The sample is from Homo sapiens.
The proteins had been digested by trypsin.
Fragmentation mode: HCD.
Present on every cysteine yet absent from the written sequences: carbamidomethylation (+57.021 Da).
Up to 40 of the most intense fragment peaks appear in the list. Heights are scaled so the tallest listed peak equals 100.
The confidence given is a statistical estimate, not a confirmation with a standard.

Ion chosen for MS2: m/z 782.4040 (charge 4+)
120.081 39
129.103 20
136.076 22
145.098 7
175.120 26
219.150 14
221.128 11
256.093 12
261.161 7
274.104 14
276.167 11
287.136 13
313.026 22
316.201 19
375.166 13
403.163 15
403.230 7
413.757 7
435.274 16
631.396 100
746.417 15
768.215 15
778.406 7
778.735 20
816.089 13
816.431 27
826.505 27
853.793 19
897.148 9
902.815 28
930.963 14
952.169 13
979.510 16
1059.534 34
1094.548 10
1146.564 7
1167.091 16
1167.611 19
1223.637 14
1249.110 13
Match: GDTFFIISKGTVNVTREDSPSEDPVFLR
Confidence: 90%
Runners-up: nothing close
Share of listed intensity explained: 57%; From protein: cGMP-dependent protein kinase 1 (PRKG1, Q13976); Species: Homo sapiens; Order not fixed by the main ion series: G1-T3, S8-T11, N13-E22, P24-V25, F26-L27
Ions assigned:
- y1, 175.12
- y3, 435.27
- y5, 631.40
- y5++, 316.20
- y6, 746.42
- y16++, 930.96
- y21++, 1167.09
- y21+++, 778.41
- y22++, 1223.64
- y22+++, 816.09
- y23+++, 853.79
- y24+++, 902.82
- b3, 274.10
- b11, 1167.61
- b3-H2O, 256.09
- b4-H2O, 403.16
- int FI, 261.16
- imm F, 120.08
- y22+++ isotope, 816.43